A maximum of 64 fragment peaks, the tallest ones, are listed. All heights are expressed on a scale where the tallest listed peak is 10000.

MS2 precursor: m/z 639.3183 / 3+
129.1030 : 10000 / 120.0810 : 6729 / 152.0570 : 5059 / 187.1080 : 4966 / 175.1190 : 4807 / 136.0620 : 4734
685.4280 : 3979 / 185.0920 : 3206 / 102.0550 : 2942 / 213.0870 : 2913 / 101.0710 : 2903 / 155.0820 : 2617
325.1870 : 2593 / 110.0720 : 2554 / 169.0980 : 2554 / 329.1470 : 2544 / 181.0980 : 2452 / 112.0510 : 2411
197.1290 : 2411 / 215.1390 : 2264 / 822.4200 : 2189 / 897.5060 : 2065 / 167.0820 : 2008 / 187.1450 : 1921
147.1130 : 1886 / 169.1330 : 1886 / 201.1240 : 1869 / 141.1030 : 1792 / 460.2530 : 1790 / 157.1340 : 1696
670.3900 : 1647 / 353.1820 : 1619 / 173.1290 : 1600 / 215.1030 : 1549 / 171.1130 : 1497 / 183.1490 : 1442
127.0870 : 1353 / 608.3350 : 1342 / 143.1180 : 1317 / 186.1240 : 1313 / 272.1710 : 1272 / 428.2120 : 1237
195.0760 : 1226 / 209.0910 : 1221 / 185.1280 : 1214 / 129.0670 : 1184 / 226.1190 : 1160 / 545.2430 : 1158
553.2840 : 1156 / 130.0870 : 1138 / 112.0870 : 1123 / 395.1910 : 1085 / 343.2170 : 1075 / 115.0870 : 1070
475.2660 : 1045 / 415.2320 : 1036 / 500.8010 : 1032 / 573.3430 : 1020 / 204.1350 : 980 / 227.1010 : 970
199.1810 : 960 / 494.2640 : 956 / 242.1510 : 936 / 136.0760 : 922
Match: DVNVVS[Phospho]PEVPDPVQLTK [90%]
Modifications: phosphorylation on S6; Molecular formula: C81H135N20O31P; Precursor error: -0.5 ppm; Explained intensity: 27%; Bond coverage: 6 of 16; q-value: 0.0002; Species: Neurospora crassa; Observed mass: 1914.933 Da
Peak labels: 101.0710 -> Imm-Q, 102.0550 -> Imm-E, 129.1030 -> y1-H2O, 130.0870 -> y1-NH3, 147.1130 -> y1, 187.1080 -> a2, 215.1030 -> b2, 329.1470 -> b3, 343.2170 -> y6++, 428.2120 -> b4, 685.4280 -> y6, 897.5060 -> y8

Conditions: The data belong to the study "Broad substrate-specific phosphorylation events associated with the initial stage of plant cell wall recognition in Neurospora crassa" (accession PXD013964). The biological source of the sample is Neurospora crassa. The sample: strain: FGSC 2489; genotype: wild type; medium: Vogel's salts, pre-grown on 2% sucrose; treatment: D-glucose; dose: 2 mM; time: 2 minute; extract: IMAC phosphopeptide enrichment. Cleaved with trypsin. Spectra were acquired on Q Exactive.